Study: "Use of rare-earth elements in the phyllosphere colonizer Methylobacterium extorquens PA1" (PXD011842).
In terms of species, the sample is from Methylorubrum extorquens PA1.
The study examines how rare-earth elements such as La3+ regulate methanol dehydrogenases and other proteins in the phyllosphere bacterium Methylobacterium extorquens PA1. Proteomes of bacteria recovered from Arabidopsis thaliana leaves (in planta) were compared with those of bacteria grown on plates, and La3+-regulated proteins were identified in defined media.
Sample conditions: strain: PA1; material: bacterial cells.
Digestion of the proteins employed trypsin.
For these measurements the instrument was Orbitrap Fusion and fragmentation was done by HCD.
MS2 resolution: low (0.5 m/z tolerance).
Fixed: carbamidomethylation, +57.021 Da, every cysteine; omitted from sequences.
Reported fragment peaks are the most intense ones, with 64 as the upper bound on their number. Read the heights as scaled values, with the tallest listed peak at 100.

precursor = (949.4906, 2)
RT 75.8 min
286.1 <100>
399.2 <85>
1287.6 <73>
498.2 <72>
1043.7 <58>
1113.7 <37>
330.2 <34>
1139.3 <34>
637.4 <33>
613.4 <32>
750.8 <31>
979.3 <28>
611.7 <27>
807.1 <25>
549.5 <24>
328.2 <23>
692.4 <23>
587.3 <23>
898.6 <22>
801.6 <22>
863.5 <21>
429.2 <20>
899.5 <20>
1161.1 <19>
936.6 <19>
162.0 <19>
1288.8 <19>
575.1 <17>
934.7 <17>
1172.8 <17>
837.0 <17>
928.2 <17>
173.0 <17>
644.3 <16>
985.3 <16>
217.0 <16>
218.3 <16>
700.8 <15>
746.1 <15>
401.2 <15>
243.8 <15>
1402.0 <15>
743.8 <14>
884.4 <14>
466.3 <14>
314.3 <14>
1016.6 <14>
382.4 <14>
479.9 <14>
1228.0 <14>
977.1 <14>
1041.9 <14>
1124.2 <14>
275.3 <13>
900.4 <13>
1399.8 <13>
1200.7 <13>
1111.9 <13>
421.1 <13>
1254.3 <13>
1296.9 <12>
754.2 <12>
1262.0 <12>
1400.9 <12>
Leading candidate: (+43.01)-EILVISSPEHLGNYQR, probability 90%
PTMs: carbamylation on the N-terminus | Elemental formula: C83H132N24O27 | Cleavages seen: 10 of 15 | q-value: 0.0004 | Stretches of unproven order: E9-L11, G12-N13, Y14-R16
Annotated peaks: 286.1 [b2], 399.2 [b3], 1287.6 [y11], 498.2 [b4], 1113.7 [y9], 637.4 [y5], 750.8 [y13++], 807.1 [y14++], 863.5 [y15++], 1288.8 [y11 13C], 173.0 [b1], 644.3 [y11++], 466.3 [y3], 1016.6 [y8], 1200.7 [y10]